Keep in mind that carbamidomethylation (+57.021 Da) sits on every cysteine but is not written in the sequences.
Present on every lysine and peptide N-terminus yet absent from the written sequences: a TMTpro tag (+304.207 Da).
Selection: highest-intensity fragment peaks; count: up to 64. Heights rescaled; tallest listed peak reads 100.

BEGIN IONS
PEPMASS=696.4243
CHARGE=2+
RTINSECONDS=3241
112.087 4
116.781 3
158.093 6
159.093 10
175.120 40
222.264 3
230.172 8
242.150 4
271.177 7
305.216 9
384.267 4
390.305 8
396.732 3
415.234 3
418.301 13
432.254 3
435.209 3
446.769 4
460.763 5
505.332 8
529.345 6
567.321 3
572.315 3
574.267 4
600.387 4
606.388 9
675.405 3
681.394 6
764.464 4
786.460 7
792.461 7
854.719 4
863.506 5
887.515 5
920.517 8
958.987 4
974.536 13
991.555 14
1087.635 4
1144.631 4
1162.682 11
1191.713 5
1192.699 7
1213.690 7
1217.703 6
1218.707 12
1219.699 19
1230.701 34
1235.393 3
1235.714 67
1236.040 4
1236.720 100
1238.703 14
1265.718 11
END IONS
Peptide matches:
1. LSTWAGALLR - confident, 99%
Elemental formula: C58[13C]7H107N15[15N]2O16
Backbone bonds with an ion: 8 of 9
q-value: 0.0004
Source protein: Mitochondrial import inner membrane translocase subunit Tim29 (Timm29, Q8BGX2)
Position in protein: 37-46
Species: Mus musculus
Labelled peaks:
175.120 → y1+
529.345 → y5+
600.387 → y6+
786.460 → y7+
887.515 → y8+
974.536 → y9+
418.301 → b1+
505.332 → b2+
606.388 → b3+
792.461 → b4+
863.506 → b5+
920.517 → b6+
991.555 → b7+
1217.703 → b9+
158.093 → y1-NH3+
271.177 → y2-NH3+
384.267 → y3-NH3+
390.305 → a1+
764.464 → a4+
242.150 → internal GAL
112.087 → imm R-NH3
159.093 → imm W
305.216 → intact tag

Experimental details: This sample is of Mus musculus origin. Enzyme: trypsin. Measured on Orbitrap Fusion Lumos.